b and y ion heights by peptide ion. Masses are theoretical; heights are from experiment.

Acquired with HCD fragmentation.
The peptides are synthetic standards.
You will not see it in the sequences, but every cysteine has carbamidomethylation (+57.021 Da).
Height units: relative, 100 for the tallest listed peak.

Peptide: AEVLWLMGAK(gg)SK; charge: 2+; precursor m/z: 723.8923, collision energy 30
147.113	5	y1
201.087	56	b2
234.145	8	y2
300.155	85	b3
413.239	31	b4
476.283	17	y3
517.776	6	y8(2+)
547.320	10	y4
574.318	5	y9(2+)
599.319	22	b5
604.341	65	y5
712.403	13	b6
735.382	93	y6
843.443	3	b7
848.466	100	y7
971.502	2	b9
1034.545	98	y8
1147.629	32	y9
1246.698	6	y10

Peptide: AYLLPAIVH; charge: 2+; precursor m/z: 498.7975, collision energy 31
156.077	34	y1
235.108	100	b2
255.145	37	y2
268.663	18	y5(2+)
348.192	47	b3
368.229	9	y3
439.266	6	y4
461.276	1	b4
536.319	87	y5
649.403	23	y6
762.487	15	y7

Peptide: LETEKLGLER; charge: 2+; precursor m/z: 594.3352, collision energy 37
175.119	38	y1
243.134	57	b2
304.162	7	y2
344.182	11	b3
358.227	16	y6(2+)
417.246	6	y3
422.748	2	y7(2+)
473.272	19	y8(2+)
474.267	92	y4
537.793	11	y9(2+)
587.351	100	y5
601.319	3	b5
714.403	3	b6
715.446	69	y6
771.425	2	b7
844.489	40	y7
945.536	73	y8
1074.579	15	y9

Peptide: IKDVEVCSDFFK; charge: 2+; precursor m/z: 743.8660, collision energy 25
147.113	10	y1
242.186	30	b2
294.181	8	y2
357.213	19	b3
441.250	13	y3
456.282	12	b4
556.277	2	y4
585.324	12	b5
643.309	7	y5
684.393	14	b6
687.324	63	y11(2+)
803.339	27	y6
844.423	4	b7
902.408	28	y7
1031.450	38	y8
1046.482	10	b9
1130.519	24	y9
1193.551	6	b10
1245.546	100	y10
1340.619	7	b11
1373.641	2	y11

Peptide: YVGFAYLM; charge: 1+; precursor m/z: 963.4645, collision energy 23
263.139	11	b2
320.160	6	b3
426.206	7	y3
467.229	10	b4
497.243	9	y4
538.266	52	b5
644.311	5	y5
701.333	100	y6
800.401	2	y7
814.413	89	b7